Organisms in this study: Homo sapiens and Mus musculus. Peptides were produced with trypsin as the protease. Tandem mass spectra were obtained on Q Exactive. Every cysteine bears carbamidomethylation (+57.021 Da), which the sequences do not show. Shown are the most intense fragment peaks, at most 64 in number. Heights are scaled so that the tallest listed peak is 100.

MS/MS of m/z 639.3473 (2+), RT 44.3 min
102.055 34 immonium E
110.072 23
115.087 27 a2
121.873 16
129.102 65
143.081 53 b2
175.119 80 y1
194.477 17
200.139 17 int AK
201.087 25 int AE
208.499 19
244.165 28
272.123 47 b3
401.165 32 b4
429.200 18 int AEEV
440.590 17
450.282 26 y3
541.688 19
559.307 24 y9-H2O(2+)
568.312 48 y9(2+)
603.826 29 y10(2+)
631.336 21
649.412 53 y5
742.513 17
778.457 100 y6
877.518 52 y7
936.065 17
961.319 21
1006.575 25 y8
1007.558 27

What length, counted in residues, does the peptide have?
It contains 11 residues.

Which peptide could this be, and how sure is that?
{"AAEEVEAKFKR": 0.99}